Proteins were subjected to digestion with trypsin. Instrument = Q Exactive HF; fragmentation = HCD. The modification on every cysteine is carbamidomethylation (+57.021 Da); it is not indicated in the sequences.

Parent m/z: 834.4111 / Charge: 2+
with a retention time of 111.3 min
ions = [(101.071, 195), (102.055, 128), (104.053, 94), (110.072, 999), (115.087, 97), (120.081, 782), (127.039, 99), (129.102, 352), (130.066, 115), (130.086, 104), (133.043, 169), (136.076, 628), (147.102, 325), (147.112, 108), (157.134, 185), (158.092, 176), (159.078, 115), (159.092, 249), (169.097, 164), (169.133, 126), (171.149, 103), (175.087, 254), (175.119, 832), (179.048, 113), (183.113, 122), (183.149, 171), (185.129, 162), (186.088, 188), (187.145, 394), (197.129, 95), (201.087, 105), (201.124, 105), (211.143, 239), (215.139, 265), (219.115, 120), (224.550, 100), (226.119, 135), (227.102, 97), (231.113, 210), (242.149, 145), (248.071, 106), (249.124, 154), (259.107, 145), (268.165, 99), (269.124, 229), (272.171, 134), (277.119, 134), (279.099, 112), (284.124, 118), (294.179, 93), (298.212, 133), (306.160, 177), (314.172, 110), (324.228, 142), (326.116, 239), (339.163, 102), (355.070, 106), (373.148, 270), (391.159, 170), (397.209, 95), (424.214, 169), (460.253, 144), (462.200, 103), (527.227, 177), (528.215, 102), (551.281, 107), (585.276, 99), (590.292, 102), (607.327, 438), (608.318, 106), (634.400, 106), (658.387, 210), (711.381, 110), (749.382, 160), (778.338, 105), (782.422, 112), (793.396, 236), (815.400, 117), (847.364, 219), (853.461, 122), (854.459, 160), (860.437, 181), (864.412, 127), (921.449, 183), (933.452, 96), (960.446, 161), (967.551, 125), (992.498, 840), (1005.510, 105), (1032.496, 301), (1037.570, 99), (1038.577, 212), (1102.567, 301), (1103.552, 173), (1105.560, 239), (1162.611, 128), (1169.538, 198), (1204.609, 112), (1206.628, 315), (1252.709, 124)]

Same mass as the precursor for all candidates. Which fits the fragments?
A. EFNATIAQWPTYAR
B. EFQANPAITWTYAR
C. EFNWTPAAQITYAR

It is A, EFNATIAQWPTYAR.

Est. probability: 0.99
Labelled peaks: y1 175.119 | y5 607.327 | y6 793.396 | y7 921.449 | y8 992.498 | y9 1105.560 | y10 1206.628 | b2 277.119 | b3 391.159 | b4 462.200 | y1-NH3 158.092 | y5-NH3 590.292 | b2-H2O 259.107 | b3-H2O 373.148 | a1 102.055 | a2 249.124 | imm(Q) 101.071 | imm(F) 120.081 | imm(Y) 136.076 | imm(W) 159.092